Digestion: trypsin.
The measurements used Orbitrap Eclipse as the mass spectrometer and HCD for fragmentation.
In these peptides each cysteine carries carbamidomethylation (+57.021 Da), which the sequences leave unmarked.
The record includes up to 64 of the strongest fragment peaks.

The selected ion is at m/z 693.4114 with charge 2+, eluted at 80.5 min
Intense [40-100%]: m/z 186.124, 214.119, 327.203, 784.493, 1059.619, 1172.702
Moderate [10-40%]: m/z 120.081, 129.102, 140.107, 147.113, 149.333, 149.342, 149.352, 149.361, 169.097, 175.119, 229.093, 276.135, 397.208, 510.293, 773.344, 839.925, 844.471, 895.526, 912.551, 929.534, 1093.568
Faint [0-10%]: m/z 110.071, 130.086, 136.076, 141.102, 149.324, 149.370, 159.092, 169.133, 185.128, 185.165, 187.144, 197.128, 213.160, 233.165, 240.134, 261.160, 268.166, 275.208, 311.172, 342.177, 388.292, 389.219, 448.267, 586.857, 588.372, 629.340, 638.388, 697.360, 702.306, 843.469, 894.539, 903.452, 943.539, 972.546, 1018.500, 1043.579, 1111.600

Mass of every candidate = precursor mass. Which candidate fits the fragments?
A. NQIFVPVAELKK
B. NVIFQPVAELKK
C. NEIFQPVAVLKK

Choose B, NVIFQPVAELKK.

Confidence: 99%
Fragment ions: 120.08 (immonium F); 129.10 (y1-H2O); 130.09 (y1-NH3); 147.11 (y1); 169.13 (int(PV-CO)); 185.17 (int(VI-CO)); 186.12 (a2); 197.13 (int(PV)); 213.16 (int(VI)); 214.12 (b2); 233.17 (int(IF-CO)); 261.16 (int(IF)); 268.17 (int(PVA)); 275.21 (y2); 276.14 (int(FQ)); 327.20 (b3); 388.29 (y3); 389.22 (int(IFQ)); 397.21 (int(PVAE)); 448.27 (y8-NH3^2); 510.29 (int(PVAEL)); 586.86 (y10^2); 588.37 (y5); 638.39 (int(PVAELK)); 784.49 (y7); 894.54 (y8-H2O); 895.53 (y8-NH3); 912.55 (y8); 1059.62 (y9); 1172.70 (y10)